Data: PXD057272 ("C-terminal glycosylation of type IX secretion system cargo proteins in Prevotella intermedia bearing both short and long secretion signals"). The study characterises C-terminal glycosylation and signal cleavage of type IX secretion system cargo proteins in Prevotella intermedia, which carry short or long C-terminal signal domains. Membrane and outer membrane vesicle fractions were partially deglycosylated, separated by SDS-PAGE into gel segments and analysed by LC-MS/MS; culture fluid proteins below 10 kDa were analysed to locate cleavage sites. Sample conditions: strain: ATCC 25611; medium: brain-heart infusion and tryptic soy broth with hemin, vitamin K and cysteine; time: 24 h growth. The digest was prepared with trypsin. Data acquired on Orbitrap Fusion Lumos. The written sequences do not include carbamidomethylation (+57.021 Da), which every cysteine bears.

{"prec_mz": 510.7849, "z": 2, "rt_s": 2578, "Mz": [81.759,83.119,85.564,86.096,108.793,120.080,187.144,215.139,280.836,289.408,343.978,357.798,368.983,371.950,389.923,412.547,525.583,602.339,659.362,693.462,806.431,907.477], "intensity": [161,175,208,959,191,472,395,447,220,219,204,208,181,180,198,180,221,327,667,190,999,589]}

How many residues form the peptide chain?
8 residues long.

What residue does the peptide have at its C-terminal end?
That is arginine (R).

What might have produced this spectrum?
ITFGWQLR (near certain)

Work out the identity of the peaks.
{"y4": 602.339, "y5": 659.362, "y6": 806.431, "y7": 907.477, "b2": 215.139, "a2": 187.144, "imm. L/I": 86.096, "imm. F": 120.080}

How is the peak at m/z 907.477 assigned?
What appears at m/z 907.477 is y7, namely the last 7 residues (TFGWQLR), charge 1+.

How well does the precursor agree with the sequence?
By calculation the m/z is 510.7849, which means an error of 0.0 ppm.

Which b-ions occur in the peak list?
b2.